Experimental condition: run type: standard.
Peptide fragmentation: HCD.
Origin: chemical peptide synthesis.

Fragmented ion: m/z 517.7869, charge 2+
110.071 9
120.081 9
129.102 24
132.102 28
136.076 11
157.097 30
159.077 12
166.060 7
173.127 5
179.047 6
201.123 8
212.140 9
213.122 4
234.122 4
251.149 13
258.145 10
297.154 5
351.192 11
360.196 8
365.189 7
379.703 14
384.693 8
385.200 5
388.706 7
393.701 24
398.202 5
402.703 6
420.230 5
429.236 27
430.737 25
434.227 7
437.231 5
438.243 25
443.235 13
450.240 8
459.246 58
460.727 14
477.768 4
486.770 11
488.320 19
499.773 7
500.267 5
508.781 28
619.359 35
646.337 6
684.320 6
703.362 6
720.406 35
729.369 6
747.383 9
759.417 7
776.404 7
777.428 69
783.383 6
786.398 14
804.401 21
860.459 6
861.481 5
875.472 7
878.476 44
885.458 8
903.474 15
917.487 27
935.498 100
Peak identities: 132.10 (y(1)), 488.32 (y(4)), 619.36 (y(5)), 720.41 (y(6)), 777.43 (y(7)), 878.48 (y(8)), 935.50 (y(9)), 157.10 (b(2)), 258.15 (b(3)), 703.36 (b(7)), 804.40 (b(8)), 402.70 (b(8)^2+), 903.47 (b(9)), 759.42 (y(7)-H2O), 860.46 (y(8)-H2O), 430.74 (y(8)-H2O^2+), 917.49 (y(9)-H2O), 459.25 (y(9)-H2O^2+), 297.15 (b(4)-H2O), 398.20 (b(5)-H2O), 786.40 (b(8)-H2O), 393.70 (b(8)-H2O^2+), 885.46 (b(9)-H2O), 443.24 (b(9)-H2O^2+), 129.10 (a(2)), 776.40 (a(8)), 875.47 (a(9)), 508.78 (parent-H2O^2+), 159.08 (internal-GT), 173.13 (internal-TV-CO), 201.12 (internal-TV)
Candidate sequences:
  VGTGTMRTVI | 0.99
PTMs: none
Molecular formula: C43H79N13O14S
Calculated mass: 1033.5590 Da
Mass error: +0.2 ppm
Measured neutral mass: 1033.559 Da
Order taken from the database: none